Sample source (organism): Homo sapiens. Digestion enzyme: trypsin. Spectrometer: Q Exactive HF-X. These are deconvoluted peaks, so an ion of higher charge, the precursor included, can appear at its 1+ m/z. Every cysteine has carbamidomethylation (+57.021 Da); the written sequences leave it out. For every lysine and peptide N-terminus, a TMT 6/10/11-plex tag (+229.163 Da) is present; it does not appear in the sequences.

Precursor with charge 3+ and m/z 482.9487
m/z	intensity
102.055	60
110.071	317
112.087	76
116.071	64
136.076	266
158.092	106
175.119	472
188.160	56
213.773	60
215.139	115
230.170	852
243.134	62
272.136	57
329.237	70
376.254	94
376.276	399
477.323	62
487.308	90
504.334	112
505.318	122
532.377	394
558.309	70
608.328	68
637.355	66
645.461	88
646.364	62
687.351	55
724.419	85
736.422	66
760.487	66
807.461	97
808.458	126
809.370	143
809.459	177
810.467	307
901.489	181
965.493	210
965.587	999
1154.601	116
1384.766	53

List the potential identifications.
AQEEIDKR
P(correct): 95%

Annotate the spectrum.
175.119,y1
532.377,y2
760.487,y4
558.309,b3
687.351,b4
158.092,y1-NH3
102.055,imm E
112.087,imm R-NH3
230.170,cleaved tag

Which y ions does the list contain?
y1, y2 and y4.